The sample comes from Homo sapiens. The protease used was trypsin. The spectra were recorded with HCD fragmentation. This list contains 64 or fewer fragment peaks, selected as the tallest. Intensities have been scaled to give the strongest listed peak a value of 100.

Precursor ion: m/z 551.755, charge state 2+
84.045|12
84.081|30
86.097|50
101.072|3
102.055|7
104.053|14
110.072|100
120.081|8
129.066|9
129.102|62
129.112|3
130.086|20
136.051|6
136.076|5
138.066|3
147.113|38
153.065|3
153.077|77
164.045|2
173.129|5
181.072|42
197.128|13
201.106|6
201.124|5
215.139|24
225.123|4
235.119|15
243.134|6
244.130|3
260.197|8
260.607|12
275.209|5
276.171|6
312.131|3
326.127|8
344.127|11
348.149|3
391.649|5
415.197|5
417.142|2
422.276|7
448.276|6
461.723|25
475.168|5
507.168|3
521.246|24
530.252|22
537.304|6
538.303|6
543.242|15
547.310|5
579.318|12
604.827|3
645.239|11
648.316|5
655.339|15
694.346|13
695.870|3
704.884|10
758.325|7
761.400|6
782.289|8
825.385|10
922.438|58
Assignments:
147.113 y_1
260.197 y_2
448.276 y_4
579.318 y_5
694.346 y_6
825.385 y_7
922.438 y_8
461.723 y_8^2
181.072 b_1
129.102 y_1-H2O
130.086 y_1-NH3
153.077 a_1
543.242 prec-NH3^2
197.128 int TI-H2O
215.139 int TI
344.127 int PMD
475.168 int PMDM
84.081 K-NH3 immonium
86.097 L/I immonium
104.053 M immonium
110.072 H immonium
Match: (carb)-HPMDMSTIK (high, 99%)
Modifications: carbamylation on the N-terminus
Molecular formula: C45H75N13O15S2
Explained intensity: 68%
Cleavages seen: 7 of 8
Precursor neutral mass: 1101.495 Da
Order not shown by the fragments: S6-T7